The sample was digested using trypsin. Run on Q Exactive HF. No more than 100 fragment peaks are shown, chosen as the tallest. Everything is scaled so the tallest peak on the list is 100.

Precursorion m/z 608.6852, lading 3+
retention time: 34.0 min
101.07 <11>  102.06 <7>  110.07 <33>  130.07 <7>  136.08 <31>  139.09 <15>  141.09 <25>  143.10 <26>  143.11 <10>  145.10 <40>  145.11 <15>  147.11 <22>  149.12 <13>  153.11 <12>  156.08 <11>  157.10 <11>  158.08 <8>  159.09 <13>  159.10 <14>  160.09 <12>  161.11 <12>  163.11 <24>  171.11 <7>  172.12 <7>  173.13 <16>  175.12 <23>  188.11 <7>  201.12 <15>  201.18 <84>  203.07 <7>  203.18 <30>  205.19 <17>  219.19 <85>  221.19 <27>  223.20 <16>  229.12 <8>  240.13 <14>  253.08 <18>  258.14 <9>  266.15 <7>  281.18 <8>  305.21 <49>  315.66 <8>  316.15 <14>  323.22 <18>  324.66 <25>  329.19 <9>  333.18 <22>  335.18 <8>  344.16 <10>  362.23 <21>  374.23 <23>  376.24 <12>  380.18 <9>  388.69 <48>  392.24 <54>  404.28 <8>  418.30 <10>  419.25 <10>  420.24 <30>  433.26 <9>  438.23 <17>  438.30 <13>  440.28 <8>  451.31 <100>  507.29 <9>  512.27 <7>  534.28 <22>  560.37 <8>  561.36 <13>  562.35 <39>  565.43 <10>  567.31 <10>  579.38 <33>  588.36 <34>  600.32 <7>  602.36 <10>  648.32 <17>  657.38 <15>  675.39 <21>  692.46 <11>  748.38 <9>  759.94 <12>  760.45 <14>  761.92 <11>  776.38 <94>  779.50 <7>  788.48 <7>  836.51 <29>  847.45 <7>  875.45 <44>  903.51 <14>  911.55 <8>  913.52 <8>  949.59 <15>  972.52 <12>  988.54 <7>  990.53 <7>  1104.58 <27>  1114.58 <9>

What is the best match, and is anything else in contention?
1. [iTRAQ8plex]-GGDNQVLGSLQK[iTRAQ8plex] - 0.99

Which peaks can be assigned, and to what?
101.07 (immonium Q); 240.13 (internal LGS-18); 258.14 (internal LGS); 362.23 (b1); 419.25 (b2); 451.31 (y1); 534.28 (b3); 561.36 (y2-18); 562.35 (y2-17); 579.38 (y2); 648.32 (b4); 692.46 (y3); 776.38 (b5); 836.51 (y5); 847.45 (a6); 875.45 (b6); 949.59 (y6); 988.54 (b7); 1114.58 (b9-18)

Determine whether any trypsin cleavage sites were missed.
Missed cleavages: none.

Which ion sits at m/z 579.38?
The signal at m/z 579.38 is annotated y2: the last 2 residues (QK), charge 1+.